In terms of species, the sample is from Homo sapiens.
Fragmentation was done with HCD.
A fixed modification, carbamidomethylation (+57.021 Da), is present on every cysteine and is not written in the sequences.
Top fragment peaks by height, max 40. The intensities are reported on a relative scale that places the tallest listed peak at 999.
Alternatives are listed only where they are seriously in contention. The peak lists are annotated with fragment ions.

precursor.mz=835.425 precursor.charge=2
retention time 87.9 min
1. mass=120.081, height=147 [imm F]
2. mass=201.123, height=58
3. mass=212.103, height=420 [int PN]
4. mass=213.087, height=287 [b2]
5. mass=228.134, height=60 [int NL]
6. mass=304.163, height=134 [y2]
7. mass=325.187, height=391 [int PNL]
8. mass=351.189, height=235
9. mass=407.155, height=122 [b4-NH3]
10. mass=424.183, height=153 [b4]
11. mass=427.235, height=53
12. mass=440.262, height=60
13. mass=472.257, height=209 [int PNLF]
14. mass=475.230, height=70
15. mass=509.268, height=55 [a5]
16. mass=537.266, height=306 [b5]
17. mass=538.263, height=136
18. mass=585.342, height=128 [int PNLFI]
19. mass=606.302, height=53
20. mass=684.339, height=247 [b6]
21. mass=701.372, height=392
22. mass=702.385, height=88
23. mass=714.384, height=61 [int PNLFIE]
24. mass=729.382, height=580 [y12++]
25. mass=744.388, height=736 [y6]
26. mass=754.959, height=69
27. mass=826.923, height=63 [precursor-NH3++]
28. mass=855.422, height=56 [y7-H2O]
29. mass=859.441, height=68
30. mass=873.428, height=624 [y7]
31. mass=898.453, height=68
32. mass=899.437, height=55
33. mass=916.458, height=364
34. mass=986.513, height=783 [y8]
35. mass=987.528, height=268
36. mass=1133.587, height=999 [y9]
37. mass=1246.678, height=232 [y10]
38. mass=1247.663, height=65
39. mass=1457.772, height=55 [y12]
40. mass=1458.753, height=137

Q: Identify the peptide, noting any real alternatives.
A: PDPNLFIEPITEER [0.99]

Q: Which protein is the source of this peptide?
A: Chromodomain-helicase-DNA-binding protein 8 (CHD8, Q9HCK8), residues 1869 to 1882.

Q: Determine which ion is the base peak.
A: For m/z 1133.587, the assignment is y9: the last 9 residues (FIEPITEER), charge 1+.